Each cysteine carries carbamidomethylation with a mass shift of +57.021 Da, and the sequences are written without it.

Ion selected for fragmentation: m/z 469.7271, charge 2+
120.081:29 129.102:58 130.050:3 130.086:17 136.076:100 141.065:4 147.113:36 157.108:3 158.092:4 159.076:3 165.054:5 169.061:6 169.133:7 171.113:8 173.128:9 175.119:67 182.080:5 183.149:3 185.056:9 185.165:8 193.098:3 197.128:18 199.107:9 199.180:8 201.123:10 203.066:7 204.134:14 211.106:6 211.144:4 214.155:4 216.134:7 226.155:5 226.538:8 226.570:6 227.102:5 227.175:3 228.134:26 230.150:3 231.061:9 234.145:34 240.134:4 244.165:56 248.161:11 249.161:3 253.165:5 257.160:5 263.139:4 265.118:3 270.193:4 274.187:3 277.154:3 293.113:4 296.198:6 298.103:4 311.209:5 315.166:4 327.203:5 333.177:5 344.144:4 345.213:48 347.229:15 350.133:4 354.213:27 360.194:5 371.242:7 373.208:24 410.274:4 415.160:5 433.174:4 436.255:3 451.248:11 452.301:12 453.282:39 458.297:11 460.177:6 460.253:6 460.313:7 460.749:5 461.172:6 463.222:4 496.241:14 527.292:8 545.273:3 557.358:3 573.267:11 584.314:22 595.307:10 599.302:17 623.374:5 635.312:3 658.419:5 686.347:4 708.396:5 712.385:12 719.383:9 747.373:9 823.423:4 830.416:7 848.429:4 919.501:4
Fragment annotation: 147.113 y1; 204.134 y2; 333.177 y3; 496.241 y4; 595.307 y5; 708.396 y6; 823.423 y7; 231.061 b2; 344.144 b3; 129.102 y1-H2O; 130.086 y1-NH3; 315.166 y3-H2O; 203.066 a2; 350.133 int YEG; 136.076 Y immonium
Peptide matches:
#1 DDLVYEGK	0.95
Mods: none | Formula: C41H63N9O16 | Mass error: +0.4 ppm | Explained intensity: 26% | Backbone bonds with an ion: 7 of 7 | Source protein: Aspartate/tyrosine/aromatic aminotransferase (Ferpe_1083, H9UCE5) | Residues: 203-210 | Taxon: Fervidobacterium pennivorans | Precursor neutral mass: 937.440 Da | Peptide ends: one end was not made by the enzyme | Residues whose order the peaks leave open: none

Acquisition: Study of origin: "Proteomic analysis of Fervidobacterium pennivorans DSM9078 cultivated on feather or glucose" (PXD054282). The sample under study is from Fervidobacterium pennivorans DSM 9078. The sample: strain: DSM 9078; genome: CP003260. Peptides were produced with trypsin as the protease. Measured on Orbitrap Exploris 480.